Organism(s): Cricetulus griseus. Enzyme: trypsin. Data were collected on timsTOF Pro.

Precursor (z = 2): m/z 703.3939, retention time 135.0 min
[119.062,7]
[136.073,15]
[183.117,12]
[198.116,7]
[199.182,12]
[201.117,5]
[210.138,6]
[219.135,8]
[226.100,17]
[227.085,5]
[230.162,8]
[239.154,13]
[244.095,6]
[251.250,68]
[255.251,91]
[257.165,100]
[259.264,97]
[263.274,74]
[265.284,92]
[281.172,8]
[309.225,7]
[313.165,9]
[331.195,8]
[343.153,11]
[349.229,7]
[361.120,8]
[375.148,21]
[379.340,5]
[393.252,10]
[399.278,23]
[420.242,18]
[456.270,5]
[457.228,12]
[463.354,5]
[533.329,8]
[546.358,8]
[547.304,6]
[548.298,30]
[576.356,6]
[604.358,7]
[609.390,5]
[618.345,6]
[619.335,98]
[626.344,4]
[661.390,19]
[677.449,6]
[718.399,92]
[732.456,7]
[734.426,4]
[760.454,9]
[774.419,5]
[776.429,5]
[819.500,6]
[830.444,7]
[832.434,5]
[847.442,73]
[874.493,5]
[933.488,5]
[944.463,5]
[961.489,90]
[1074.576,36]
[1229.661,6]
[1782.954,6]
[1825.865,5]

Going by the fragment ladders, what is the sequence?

Charge 2+ and m/z 703.3939 put the neutral mass of the precursor at 1404.773 Da.

The b ions, taken from the N-terminus, build up from a proton (1.007):
b1 420.242: +419.235 = D with the terminal +304.21
b2 548.298: +128.056 = Q
b3 619.335: +71.037 = A
b4 718.399: +99.064 = V
b5 847.442: +129.043 = E
b6 961.489: +114.047 = N
b7 1074.576: +113.087 = L/I
From the final b ion to the whole peptide (MH+ minus water): 313.19 = a gap, not read here

Sequence with mass gaps: [+304.2071]-DQAVENL<313.19>. L stands for leucine or isoleucine, which have the same mass.

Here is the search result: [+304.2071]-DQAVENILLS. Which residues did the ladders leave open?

- LLS: calculated 313.200, observed 313.19
Its calculated mass is 1404.778 Da, and the precursor gives 1404.773.

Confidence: high, 99%
Peak annotations: y2 at 219.135, b1 at 420.242, b2 at 548.298, b3 at 619.335, b4 at 718.399, b5 at 847.442, a6 at 933.488, b6-NH3 at 944.463, b6 at 961.489, b7 at 1074.576